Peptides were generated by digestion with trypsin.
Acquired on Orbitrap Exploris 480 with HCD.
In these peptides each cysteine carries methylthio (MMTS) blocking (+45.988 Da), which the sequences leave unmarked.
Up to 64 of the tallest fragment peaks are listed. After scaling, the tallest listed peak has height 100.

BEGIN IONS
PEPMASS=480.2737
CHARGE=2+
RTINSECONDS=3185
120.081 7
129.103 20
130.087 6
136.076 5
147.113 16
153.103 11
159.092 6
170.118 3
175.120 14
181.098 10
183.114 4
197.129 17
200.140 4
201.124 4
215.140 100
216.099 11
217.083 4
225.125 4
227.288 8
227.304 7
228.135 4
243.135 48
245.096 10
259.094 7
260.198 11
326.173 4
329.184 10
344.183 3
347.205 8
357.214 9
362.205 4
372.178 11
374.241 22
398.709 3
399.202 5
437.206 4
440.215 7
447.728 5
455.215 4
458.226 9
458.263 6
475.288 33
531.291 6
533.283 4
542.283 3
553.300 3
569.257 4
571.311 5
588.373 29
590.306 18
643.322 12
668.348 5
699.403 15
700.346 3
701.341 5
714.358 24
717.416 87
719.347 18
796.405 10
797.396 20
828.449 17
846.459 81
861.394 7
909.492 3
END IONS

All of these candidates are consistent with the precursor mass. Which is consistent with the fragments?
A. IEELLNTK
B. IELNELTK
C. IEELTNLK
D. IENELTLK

Choice C (IEELTNLK). b and y ions matched in the spectrum: 8 for A, 4 for B, 10 for C and 6 for D.

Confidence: near certain
Fragment annotation:
129.103: y1-H2O+
130.087: y1-NH3+
147.113: y1+
200.140: int(NL-CO)
215.140: a2+
216.099: int(TN)
225.125: b2-H2O+
228.135: int(NL)
243.135: b2+
259.094: int(EE)
260.198: y2+
329.184: int(LTN)
344.183: a3+
357.214: y3-NH3+
372.178: b3+
374.241: y3+
458.226: int(ELTN)
458.263: y4-NH3+
475.288: y4+
588.373: y5+
699.403: y6-H2O+
700.346: b6+
717.416: y6+
796.405: b7-NH3+
828.449: y7-H2O+
846.459: y7+